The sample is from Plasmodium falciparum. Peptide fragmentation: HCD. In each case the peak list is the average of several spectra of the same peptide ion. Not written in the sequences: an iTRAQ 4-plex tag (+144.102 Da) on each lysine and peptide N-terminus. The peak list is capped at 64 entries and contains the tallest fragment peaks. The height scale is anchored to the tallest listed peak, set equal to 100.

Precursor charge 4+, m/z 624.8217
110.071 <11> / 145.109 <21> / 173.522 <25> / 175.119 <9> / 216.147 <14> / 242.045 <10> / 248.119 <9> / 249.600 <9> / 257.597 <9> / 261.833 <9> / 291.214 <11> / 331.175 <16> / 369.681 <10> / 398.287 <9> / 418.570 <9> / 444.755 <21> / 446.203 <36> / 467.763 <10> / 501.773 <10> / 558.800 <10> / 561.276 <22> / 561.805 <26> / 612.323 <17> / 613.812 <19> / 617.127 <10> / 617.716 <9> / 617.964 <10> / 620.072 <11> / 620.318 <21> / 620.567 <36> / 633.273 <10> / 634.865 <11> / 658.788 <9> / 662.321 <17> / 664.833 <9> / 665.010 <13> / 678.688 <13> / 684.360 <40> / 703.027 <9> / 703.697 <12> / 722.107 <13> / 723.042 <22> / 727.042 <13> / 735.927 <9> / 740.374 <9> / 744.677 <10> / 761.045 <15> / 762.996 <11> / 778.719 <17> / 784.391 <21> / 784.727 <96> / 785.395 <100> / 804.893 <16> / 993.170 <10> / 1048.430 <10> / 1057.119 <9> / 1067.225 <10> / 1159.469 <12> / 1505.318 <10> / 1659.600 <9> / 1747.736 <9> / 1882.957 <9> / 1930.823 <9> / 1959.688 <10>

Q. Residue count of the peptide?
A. Number of residues: 21.

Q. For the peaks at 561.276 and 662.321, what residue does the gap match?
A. With a residue mass of 101.048, threonine (T) matches the gap of 101.045.

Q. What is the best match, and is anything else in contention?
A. ADDLGKGGNEESTKTGNAGSR (prob. 0.99)

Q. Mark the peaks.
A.
ion	m/z
cleaved tag	145.109
y1	175.119
b1	216.147
b2	331.175
b6²⁺	444.755
b3	446.203
y8²⁺	467.763
b8²⁺	501.773
b9²⁺	558.800
y6	561.276
y10²⁺	561.805
b14³⁺	612.323
precursor-H2O⁴⁺	620.318
precursor-NH3⁴⁺	620.567
y7	662.321
b16³⁺	665.010
y18³⁺	684.360
b17³⁺	703.027
y20³⁺	761.045
y15²⁺	804.893

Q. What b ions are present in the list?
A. b1, b2, b3, b6, b8, b9, b14, b16 and b17.